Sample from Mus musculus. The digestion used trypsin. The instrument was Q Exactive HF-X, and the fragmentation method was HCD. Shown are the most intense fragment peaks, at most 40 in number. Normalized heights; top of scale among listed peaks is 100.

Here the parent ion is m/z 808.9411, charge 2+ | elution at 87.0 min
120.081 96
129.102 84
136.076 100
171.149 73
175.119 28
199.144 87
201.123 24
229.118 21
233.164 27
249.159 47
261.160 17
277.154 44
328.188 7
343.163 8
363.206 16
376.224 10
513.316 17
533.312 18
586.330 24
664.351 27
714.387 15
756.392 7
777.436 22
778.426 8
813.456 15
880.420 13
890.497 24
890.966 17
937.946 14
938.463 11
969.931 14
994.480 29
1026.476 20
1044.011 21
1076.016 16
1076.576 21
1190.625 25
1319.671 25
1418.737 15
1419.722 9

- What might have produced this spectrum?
  1. VVVENGELIMGILCK (prob. 99%)

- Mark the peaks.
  [(199.144, "b(2)"), (129.102, "y(1)-H2O"), (171.149, "a(2)"), (664.351, "y(6)"), (1190.625, "y(11)"), (1319.671, "y(12)"), (777.436, "y(7)"), (1076.576, "y(10)"), (533.312, "y(5)"), (363.206, "y(3)"), (1418.737, "y(13)"), (343.163, "VEN internal"), (328.188, "VVE internal")]

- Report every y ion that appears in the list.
  y3, y5, y6, y7, y10, y11, y12 and y13.

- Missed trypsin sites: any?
  There are none.